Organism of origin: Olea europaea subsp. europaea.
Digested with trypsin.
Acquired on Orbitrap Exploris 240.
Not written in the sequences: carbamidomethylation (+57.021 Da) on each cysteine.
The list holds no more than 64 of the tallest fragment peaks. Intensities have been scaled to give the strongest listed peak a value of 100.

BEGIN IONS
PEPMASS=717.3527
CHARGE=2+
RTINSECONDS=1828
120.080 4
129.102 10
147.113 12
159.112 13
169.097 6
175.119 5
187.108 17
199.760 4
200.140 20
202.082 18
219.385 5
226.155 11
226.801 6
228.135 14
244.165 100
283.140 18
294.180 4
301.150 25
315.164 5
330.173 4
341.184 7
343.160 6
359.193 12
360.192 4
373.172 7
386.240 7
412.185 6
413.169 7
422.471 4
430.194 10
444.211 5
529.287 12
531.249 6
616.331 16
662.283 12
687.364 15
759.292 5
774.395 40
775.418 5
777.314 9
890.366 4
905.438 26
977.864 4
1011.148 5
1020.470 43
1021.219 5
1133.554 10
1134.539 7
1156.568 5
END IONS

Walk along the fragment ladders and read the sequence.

In neutral form, the 2+ precursor at m/z 717.3527 has a mass of 1432.691 Da.

Series: y; read from: C-terminus; start: water plus a proton (19.018):
y1 147.113: +128.095 = K
y2 244.165: +97.052 = P
y3 359.193: +115.028 = D
y? 616.331: +257.138 = possibly E + K, or R + T
y? 687.364: +71.033 = A
y? 774.395: +87.031 = S
y? 905.438: +131.043 = M
y? 1020.470: +115.032 = D
y? 1133.554: +113.084 = L/I
From the end of the y ladder to the whole peptide (MH+): 300.14 = a gap (residues unknown)

b ladder, starting at 1.007 for a proton, read from the N-terminus:
b2 187.108: +186.101 = possibly S + V
b3 301.150: +114.042 = N

From these steps alone: [186.101 Da]NLDMSA[257.138 Da]DPK. Each L may be isoleucine.

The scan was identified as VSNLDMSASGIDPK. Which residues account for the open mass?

- VS: calculated 186.100, observed 186.101
- SGI: calculated 257.138, observed 257.138
Its calculated mass is 1432.687 Da, and the precursor gives 1432.691.

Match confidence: high, 99%
Peak labels: [(147.113, "y1"), (244.165, "y2"), (359.193, "y3"), (616.331, "y6"), (687.364, "y7"), (774.395, "y8"), (905.438, "y9"), (1020.470, "y10"), (1133.554, "y11"), (187.108, "b2"), (301.150, "b3"), (129.102, "y1-18"), (226.155, "y2-18"), (341.184, "y3-18"), (444.211, "y9-18^2"), (169.097, "b2-18"), (283.140, "b3-18"), (159.112, "a2"), (200.140, "int NL-28"), (202.082, "int SN"), (228.135, "int NL"), (315.164, "int SNL"), (343.160, "int NLD"), (373.172, "int SGID"), (430.194, "int SNLD")]